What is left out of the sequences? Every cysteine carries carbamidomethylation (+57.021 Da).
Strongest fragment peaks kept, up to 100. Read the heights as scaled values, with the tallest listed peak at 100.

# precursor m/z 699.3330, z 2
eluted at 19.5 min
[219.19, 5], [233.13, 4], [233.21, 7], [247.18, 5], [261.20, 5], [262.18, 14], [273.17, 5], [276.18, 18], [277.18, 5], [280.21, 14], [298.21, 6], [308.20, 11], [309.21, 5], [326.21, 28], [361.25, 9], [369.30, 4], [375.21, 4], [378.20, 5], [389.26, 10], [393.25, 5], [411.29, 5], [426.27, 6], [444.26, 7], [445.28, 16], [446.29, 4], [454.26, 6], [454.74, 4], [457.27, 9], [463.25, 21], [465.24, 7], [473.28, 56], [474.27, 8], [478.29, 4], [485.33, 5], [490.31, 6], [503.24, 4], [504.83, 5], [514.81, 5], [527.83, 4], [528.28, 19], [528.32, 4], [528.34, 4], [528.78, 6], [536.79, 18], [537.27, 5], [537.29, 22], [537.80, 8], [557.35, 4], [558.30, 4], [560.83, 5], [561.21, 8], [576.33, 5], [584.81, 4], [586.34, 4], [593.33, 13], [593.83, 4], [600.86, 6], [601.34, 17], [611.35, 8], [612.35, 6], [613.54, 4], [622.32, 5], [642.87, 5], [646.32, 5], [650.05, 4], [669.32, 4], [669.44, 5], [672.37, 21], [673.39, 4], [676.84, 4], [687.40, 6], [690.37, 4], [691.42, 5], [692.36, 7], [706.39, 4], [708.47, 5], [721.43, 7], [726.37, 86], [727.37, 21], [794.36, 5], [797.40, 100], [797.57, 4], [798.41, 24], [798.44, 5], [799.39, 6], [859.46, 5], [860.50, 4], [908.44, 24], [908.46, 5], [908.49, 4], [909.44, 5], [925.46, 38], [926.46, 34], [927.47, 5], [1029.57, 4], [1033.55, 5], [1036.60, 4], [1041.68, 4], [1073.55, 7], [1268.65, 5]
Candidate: (-17.03)-QTLFQADSYVDK
Assignment confidence: confident
Alternative assignments: none in contention
Mods: cyclisation to pyroglutamate on the N-terminus
Molecular formula: C63H92N14O22
Monoisotopic mass: 1396.6511 Da
Precursor mass error: +0.3 ppm
Intensity explained: 51%
Backbone bonds with an ion: 7 of 11
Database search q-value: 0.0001
Taxon: Saccharomyces cerevisiae
Observed mass: 1396.651 Da
Fragment ions: y2 at 262.18, a3 at 298.21, b3-H2O at 308.20, b3 at 326.21, y3 at 361.25, a4 at 445.28, y8++ at 463.25, b4 at 473.28, b4 iso1 at 474.27, y9++ at 536.79, y5-H2O or y10++ at 593.33, b5 at 601.34, y5 at 611.35, b6 at 672.37, b6 iso1 at 673.39, y6 at 726.37, y6 iso1 at 727.37, y7 at 797.40, y8-NH3 at 908.44, y8 at 925.46, y11-H2O at 1268.65

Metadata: This one is from Saccharomyces cerevisiae. Sample details: strain: BY4741; material: isolated vacuoles; genotype: vps35 deletion; time: stationary phase. Proteolytic enzyme: trypsin. Fragments were measured at unit resolution, so match them within 0.5 m/z.